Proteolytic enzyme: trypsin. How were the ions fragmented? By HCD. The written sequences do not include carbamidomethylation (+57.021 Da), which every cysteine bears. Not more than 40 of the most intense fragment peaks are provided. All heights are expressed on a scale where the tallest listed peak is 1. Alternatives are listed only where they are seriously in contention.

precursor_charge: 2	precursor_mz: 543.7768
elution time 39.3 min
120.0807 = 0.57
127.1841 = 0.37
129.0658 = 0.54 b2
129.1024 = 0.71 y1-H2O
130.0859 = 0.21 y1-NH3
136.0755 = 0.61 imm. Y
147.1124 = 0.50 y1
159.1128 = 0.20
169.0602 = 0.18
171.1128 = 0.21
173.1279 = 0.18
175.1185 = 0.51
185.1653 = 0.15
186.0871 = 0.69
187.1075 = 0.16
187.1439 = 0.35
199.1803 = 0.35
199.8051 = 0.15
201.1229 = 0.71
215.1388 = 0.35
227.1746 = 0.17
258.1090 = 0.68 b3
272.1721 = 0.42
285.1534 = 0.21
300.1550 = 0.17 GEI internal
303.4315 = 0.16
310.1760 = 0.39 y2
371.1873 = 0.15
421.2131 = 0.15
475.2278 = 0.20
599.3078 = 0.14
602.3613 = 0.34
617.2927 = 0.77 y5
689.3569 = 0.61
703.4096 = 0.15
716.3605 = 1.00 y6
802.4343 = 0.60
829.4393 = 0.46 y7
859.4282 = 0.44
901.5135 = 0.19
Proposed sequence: AGEIVSGYYK (prob. 0.99)
Elemental formula: C50H75N11O16 | Matched intensity: 40% | Bond coverage: 6 of 9 | Stretches of unproven order: A1-G2, S6-Y8